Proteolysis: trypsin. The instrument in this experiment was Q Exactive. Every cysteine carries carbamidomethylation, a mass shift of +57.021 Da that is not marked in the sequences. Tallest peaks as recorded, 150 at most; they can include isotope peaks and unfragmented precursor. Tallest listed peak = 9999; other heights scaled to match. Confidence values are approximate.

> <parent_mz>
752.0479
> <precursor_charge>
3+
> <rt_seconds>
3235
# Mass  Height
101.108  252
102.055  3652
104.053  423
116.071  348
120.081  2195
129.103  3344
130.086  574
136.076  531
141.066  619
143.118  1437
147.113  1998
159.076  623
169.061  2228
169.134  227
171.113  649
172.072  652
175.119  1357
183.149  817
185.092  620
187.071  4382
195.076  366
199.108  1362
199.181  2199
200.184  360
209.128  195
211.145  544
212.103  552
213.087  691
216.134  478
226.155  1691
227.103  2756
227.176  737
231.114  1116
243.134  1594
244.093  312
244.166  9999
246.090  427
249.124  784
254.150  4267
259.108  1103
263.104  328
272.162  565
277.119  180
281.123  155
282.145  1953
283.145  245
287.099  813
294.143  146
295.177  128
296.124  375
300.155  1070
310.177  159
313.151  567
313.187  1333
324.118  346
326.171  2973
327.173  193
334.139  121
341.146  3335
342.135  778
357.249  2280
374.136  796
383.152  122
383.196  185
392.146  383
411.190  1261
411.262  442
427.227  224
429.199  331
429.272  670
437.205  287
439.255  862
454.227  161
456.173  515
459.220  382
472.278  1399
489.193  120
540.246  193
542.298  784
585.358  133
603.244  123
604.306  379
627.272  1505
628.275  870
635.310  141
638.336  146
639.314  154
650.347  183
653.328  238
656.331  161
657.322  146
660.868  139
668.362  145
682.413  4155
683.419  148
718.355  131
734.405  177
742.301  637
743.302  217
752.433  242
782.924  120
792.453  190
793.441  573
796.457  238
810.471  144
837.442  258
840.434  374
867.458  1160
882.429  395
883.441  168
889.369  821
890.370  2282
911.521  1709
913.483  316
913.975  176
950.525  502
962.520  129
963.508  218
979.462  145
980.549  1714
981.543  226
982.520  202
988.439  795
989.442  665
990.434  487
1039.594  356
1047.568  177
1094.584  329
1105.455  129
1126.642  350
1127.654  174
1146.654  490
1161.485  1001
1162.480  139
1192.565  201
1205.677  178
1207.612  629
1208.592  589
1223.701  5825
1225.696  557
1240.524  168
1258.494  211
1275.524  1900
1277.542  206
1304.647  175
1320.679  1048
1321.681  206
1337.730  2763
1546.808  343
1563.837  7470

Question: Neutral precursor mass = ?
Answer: Multiplying (m/z − 1.00728) by 3 gives a neutral mass of 2253.122 Da.

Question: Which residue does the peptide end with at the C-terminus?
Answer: Lysine, K.

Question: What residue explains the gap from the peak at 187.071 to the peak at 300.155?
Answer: It works out to 113.084, which fits leucine or isoleucine (L/I) (residue mass 113.084).

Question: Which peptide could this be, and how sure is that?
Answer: EGIEFDPENPSKTQPIDLPK
Estimated confidence: 99%

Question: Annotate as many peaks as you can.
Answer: 101.108 -> K immonium | 102.055 -> a1 | 120.081 -> F immonium | 129.103 -> y1-H2O | 130.086 -> y1-NH3 | 143.118 -> int GI-CO | 147.113 -> y1 | 159.076 -> a2 | 169.061 -> b2-H2O | 171.113 -> int GI | 183.149 -> int PI-CO | 185.092 -> int PS | 187.071 -> b2 | 199.108 -> int PE-CO | 211.145 -> int PI | 212.103 -> int NP | 213.087 -> int DP | 216.134 -> int SK | 226.155 -> y2-H2O | 227.103 -> int PE | 243.134 -> int IE | 244.093 -> int EN | 244.166 -> y2 | 249.124 -> int EF-CO | 259.108 -> int EF-H2O | 263.104 -> int FD | 272.162 -> a3 | 277.119 -> int EF | 282.145 -> b3-H2O | 295.177 -> int PSK-H2O | 300.155 -> b3 | 313.187 -> int PSK | 326.171 -> int PID | 327.173 -> int PID M+1 | 341.146 -> int PEN | 357.249 -> y3 | 374.136 -> int EFD-H2O | 392.146 -> int EFD | 411.190 -> b4-H2O | 427.227 -> int NPSK | 429.199 -> b4 | 439.255 -> int PIDL | 454.227 -> int QPID | 456.173 -> int DPEN | 472.278 -> y4 | 585.358 -> y5 | 653.328 -> int PENPSK | 660.868 -> y12-NH3++ | 682.413 -> y6 | 683.419 -> y6 M+1 | 793.441 -> y7-NH3 | 810.471 -> y7 | 911.521 -> y8 | 1126.642 -> y10 | 1127.654 -> y10 M+1 | 1223.701 -> y11 | 1337.730 -> y12 | 1546.808 -> y14-NH3 | 1563.837 -> y14